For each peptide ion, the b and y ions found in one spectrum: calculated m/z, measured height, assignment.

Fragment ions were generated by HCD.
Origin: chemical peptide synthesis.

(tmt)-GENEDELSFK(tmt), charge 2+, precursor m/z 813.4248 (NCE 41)
287.192 320 b1+
376.276 539 y1+
416.234 440 b2+
523.344 290 y2+
530.277 290 b3+
610.376 350 y3+
659.320 220 b4+
723.460 150 y4+
774.347 999 b5+
852.503 110 y5+
903.389 539 b6+
967.530 50 y6+
1016.473 150 b7+
1096.572 10 y7+
1103.505 80 b8+
1210.615 20 y8+
1250.574 20 b9+

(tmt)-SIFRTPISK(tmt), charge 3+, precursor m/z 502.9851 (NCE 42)
317.202 290 b1+
337.226 50 y4++
367.232 330 b4++
376.276 360 y1+
417.755 50 b5++
430.286 649 b2+
463.308 999 y2+
465.800 30 y6++
522.824 50 b7++
539.335 70 y7++
566.340 60 b8++
576.392 240 y3+
577.355 310 b3+
595.877 60 y8++
673.445 639 y4+
774.492 170 y5+

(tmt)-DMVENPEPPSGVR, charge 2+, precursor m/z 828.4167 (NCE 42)
175.119 330 y1+
274.187 30 y2+
331.209 60 y3+
345.197 849 b1+
418.241 30 y4+
476.238 569 b2+
515.294 80 y5+
575.306 310 b3+
612.346 999 y6+
704.349 300 b4+
818.392 310 b5+
838.442 100 y8+
915.444 40 b6+
952.485 60 y9+
1044.487 50 b7+
1081.527 20 y10+
1180.596 20 y11+
1311.636 40 y12+

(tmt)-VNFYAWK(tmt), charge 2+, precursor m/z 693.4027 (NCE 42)
329.239 509 b1+
376.276 649 y1+
443.282 649 b2+
562.355 999 y2+
590.350 490 b3+
633.392 380 y3+
753.413 430 b4+
796.456 250 y4+
824.450 310 b5+
943.524 70 y5+
1010.530 40 b6+
1057.567 100 y6+

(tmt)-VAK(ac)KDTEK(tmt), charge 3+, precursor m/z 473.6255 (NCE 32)
349.742 270 b4++
376.276 979 y1+
407.255 140 b5++
457.779 100 b6++
505.318 999 y2+
606.366 579 y3+
721.393 719 y4+

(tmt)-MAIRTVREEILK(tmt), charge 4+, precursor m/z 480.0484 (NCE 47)
339.548 20 y6+++
351.220 130 b4++
353.222 80 b7+++
361.211 390 b1+
376.276 999 y1+
396.236 40 b8+++
401.744 80 b5++
432.248 559 b2+
439.250 80 b9+++
451.278 80 b6++
489.360 669 y2+
508.819 60 y6++
529.329 20 b7++
545.332 120 b3+
558.353 30 y7++
593.850 30 b8++
602.444 120 y3+
608.877 70 y8++
658.371 60 b9++
731.486 20 y4+
802.481 30 b5+
860.529 40 y5+
901.549 20 b6+

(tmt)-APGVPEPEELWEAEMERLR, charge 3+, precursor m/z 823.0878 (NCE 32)
175.119 260 y1+
222.656 200 y3++
288.203 60 y2+
301.207 999 b1+
352.697 180 y5++
444.304 90 y3+
452.737 200 y7++
455.282 80 b3+
517.258 40 y8++
554.350 689 b4+
610.298 70 y9++
666.840 140 y10++
704.387 50 y5+
731.361 160 y11++
780.445 529 b6+
844.409 529 y13++
904.467 60 y7+
957.457 330 y15++
1006.541 50 b8+
1033.510 50 y8+
1035.502 30 y17++
1084.028 699 y18++
1090.530 50 b17++
1135.583 120 b9+
1147.072 60 b18++
1219.589 40 y9+
1248.667 70 b10+

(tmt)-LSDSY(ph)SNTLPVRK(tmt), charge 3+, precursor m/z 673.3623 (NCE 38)
266.692 100 y2++
343.254 509 b1+
364.753 999 y4++
376.276 599 y1+
421.295 370 y5++
430.286 230 b2+
471.819 250 y6++
528.840 70 y7++
532.377 50 y2+
545.313 839 b3+
572.356 120 y8++
632.345 210 b4+
693.871 90 y9++
728.498 360 y4+
737.387 809 y10++
794.900 170 y11++
821.906 210 b12++
838.416 639 y12++
841.582 70 y5+
875.375 120 b5+
962.407 110 b6+
1076.450 130 b7+
1177.498 100 b8+
1290.582 50 b9+

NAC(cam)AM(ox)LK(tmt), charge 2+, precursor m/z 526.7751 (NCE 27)
186.087 111 b2+
346.118 444 b3+
376.276 888 y1+
417.155 111 b4+
434.235 999 y5++
469.754 222 y6++
489.360 666 y2+
636.395 555 y3+
707.432 777 y4+
867.463 333 y5+

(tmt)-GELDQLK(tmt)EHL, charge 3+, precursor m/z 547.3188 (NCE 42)
132.102 20 y1+
269.161 390 y2+
287.192 60 b1+
378.234 10 y4++
398.203 50 y3+
416.234 549 b2+
434.776 20 y5++
498.806 10 y6++
529.318 320 b3+
612.861 20 y8++
621.877 500 b7++
644.345 999 b4+
677.382 10 y9++
686.398 340 b8++
755.461 110 y4+
772.404 340 b5+
868.545 30 y5+
885.488 90 b6+
1111.631 10 y7+

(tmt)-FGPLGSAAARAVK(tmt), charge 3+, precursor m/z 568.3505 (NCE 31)
376.276 500 y1+
377.239 500 b1+
434.260 250 b2+
475.344 250 y2+
546.381 500 y3+
579.335 500 b10++
635.396 250 y11++
663.906 999 y12++